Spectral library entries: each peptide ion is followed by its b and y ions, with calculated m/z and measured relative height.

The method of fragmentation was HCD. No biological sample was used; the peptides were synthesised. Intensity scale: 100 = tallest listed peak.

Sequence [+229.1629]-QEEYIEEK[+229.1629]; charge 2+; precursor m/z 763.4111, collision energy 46
<peaks>
358.229, 70 "b1+"
376.276, 36 "y1+"
487.271, 61 "b2+"
505.318, 21 "y2+"
616.314, 100 "b3+"
634.361, 18 "y3+"
747.445, 6 "y4+"
779.377, 44 "b4+"
892.461, 9 "b5+"
910.508, 6 "y5+"
1021.504, 8 "b6+"
1039.551, 2 "y6+"
1168.594, 2 "y7+"
</peaks>

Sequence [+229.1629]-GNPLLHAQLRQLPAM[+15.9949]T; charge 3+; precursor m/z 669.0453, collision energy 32
<peaks>
120.066, 13 "y1+"
267.101, 34 "y2+"
287.192, 4 "b1+"
338.138, 5 "y3+"
401.235, 84 "b2+"
431.261, 59 "b6++"
435.191, 47 "y4+"
466.779, 26 "b7++"
498.287, 9 "b3+"
530.809, 23 "b8++"
548.275, 3 "y5+"
587.351, 10 "b9++"
611.371, 80 "b4+"
641.340, 13 "y11++"
665.401, 24 "b10++"
724.456, 100 "b5+"
729.431, 43 "b11++"
785.973, 93 "b12++"
832.435, 5 "y7+"
834.499, 9 "b13++"
861.514, 5 "b6+"
870.018, 49 "b14++"
943.535, 4 "b15++"
945.519, 6 "y8+"
1073.577, 11 "y9+"
1144.614, 17 "y10+"
1281.673, 6 "y11+"
</peaks>

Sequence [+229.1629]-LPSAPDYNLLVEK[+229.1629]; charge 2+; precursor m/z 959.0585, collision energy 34
<peaks>
343.254, 100 "b1+"
376.276, 24 "y1+"
440.307, 2 "b2+"
505.318, 25 "y2+"
527.339, 10 "b3+"
598.376, 27 "b4+"
604.387, 21 "y3+"
660.374, 3 "y9++"
695.893, 2 "y10++"
717.471, 15 "y4+"
787.935, 20 "y12++"
810.456, 17 "b6+"
830.555, 7 "y5+"
944.598, 7 "y6+"
973.519, 3 "b7+"
1087.562, 6 "b8+"
1107.661, 16 "y7+"
1200.646, 5 "b9+"
1222.688, 2 "y8+"
1313.730, 6 "b10+"
1319.741, 25 "y9+"
1390.778, 3 "y10+"
1412.799, 3 "b11+"
1477.810, 2 "y11+"
1541.841, 2 "b12+"
1574.863, 28 "y12+"
</peaks>

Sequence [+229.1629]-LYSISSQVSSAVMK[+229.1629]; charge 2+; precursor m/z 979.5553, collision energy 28
<peaks>
343.254, 100 "b1+"
376.276, 68 "y1+"
506.318, 42 "b2+"
507.316, 78 "y2+"
593.350, 45 "b3+"
606.385, 30 "y3+"
706.434, 42 "b4+"
764.454, 23 "y5+"
793.466, 45 "b5+"
851.486, 96 "y6+"
950.554, 41 "y7+"
1008.556, 46 "b7+"
1107.625, 31 "b8+"
1165.645, 26 "y9+"
1252.677, 80 "y10+"
1365.761, 30 "y11+"
1451.794, 28 "b12+"
1452.793, 54 "y12+"
1615.856, 28 "y13+"
</peaks>

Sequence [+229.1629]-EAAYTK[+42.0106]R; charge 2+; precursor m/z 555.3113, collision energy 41
<peaks>
175.119, 100 "y1+"
345.224, 35 "y2+"
359.213, 24 "b1+"
430.250, 23 "b2+"
501.287, 32 "b3+"
609.336, 11 "y4+"
664.350, 27 "b4+"
751.410, 24 "y6+"
765.398, 19 "b5+"
</peaks>

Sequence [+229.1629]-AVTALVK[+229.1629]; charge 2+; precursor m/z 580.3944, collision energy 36
<peaks>
301.207, 65 "b1+"
376.276, 100 "y1+"
400.276, 52 "b2+"
475.344, 42 "y2+"
501.323, 27 "b3+"
572.361, 54 "b4+"
588.428, 29 "y3+"
659.465, 28 "y4+"
685.445, 61 "b5+"
760.513, 52 "y5+"
784.513, 28 "b6+"
859.581, 39 "y6+"
</peaks>

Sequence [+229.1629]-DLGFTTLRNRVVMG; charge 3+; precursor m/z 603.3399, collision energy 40
<peaks>
207.080, 32 "y2+"
306.148, 4 "y3+"
345.197, 47 "b1+"
416.235, 5 "y7++"
458.281, 24 "b2+"
472.777, 4 "y8++"
515.303, 100 "b3+"
523.300, 16 "y9++"
561.318, 12 "y5+"
567.329, 8 "b8++"
573.824, 6 "y10++"
624.351, 21 "b9++"
662.371, 58 "b4+"
675.361, 22 "y6+"
675.869, 11 "y12++"
732.411, 84 "y13++"
763.419, 16 "b5+"
864.466, 9 "b6+"
</peaks>

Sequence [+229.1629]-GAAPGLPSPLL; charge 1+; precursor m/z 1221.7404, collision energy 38
<peaks>
245.186, 5 "y2+"
287.192, 13 "b1+"
342.239, 35 "y3+"
358.229, 59 "b2+"
429.271, 100 "y4+"
526.324, 16 "y5+"
583.340, 70 "b5+"
639.408, 1 "y6+"
696.429, 31 "y7+"
793.482, 5 "y8+"
880.509, 4 "b8+"
</peaks>

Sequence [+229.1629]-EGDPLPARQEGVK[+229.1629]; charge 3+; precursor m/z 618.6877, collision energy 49
<peaks>
359.213, 23 "b1+"
376.276, 30 "y1+"
416.234, 18 "b2+"
475.344, 4 "y2+"
531.261, 100 "b3+"
532.366, 17 "y3+"
557.333, 5 "y8++"
613.875, 1 "y9++"
628.314, 11 "b4+"
661.408, 6 "y4+"
662.401, 12 "y10++"
741.398, 10 "b5+"
789.467, 4 "y5+"
1113.658, 1 "y8+"
</peaks>

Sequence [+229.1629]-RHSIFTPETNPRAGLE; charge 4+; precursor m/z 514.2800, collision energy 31
<peaks>
148.060, 32 "y1+"
261.145, 3 "y2+"
321.682, 13 "y6++"
324.526, 3 "b6+++"
362.227, 3 "b4++"
378.704, 1 "y7++"
433.573, 3 "b9+++"
435.761, 16 "b5++"
471.588, 1 "b10+++"
486.285, 97 "b6++"
545.304, 5 "y5+"
555.972, 6 "b12+++"
598.658, 29 "b14+++"
599.333, 93 "b8++"
636.353, 55 "b15+++"
642.357, 100 "y6+"
649.856, 24 "b9++"
706.878, 12 "b10++"
756.400, 15 "y7+"
857.448, 9 "y8+"
870.515, 2 "b5+"
971.562, 3 "b6+"
</peaks>

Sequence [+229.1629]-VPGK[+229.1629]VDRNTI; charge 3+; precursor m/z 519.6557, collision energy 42
<peaks>
132.102, 7 "y1+"
233.150, 8 "y2+"
329.239, 100 "b1+"
420.789, 35 "b4++"
426.291, 1 "b2+"
470.323, 19 "b5++"
483.313, 2 "b3+"
503.294, 32 "y4+"
527.837, 39 "b6++"
537.827, 3 "y7++"
566.338, 5 "y8++"
614.864, 94 "y9++"
618.321, 3 "y5+"
717.389, 2 "y6+"
1131.668, 1 "y8+"
1228.721, 5 "y9+"
</peaks>

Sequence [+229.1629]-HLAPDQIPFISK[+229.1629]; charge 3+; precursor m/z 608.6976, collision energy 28
<peaks>
276.179, 1 "b3++"
367.229, 3 "b1+"
376.276, 9 "y1+"
382.219, 6 "b5++"
410.760, 92 "y5++"
446.248, 100 "b6++"
463.308, 42 "y2+"
467.302, 4 "y6++"
480.313, 6 "b2+"
502.790, 26 "b7++"
551.350, 33 "b3+"
576.392, 28 "y3+"
624.851, 2 "b9++"
723.460, 9 "y4+"
763.430, 7 "b5+"
820.513, 58 "y5+"
891.489, 17 "b6+"
1004.573, 24 "b7+"
</peaks>